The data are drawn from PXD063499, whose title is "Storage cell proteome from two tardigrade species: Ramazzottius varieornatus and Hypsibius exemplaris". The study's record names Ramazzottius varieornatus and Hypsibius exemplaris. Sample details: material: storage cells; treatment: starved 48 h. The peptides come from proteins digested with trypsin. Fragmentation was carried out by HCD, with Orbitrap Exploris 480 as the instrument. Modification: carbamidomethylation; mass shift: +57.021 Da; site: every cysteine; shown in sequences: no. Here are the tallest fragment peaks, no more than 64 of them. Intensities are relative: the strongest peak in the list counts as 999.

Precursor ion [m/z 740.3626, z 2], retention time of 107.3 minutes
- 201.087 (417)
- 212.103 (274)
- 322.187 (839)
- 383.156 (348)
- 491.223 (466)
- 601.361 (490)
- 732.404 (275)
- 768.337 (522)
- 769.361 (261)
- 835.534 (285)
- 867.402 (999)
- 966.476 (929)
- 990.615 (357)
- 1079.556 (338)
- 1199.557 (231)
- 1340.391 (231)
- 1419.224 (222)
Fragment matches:
b2	201.087
y2	322.187
b4-H2O	383.156
y6	768.337
y7	867.402
y8	966.476
y9	1079.556
Putative IDs:
1) EAAELVVEAMDFR (confidence 99%)
Calculated monoisotopic mass: 1478.7075 Da
Explained intensity: 59%
Backbone bonds with an ion: 6 of 12
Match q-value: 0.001
Protein's organism: Ramazzottius varieornatus
Neutral mass: 1478.711 Da
Order not fixed by the main ion series: E1-A2, A3-E4, E8-D11, F12-R13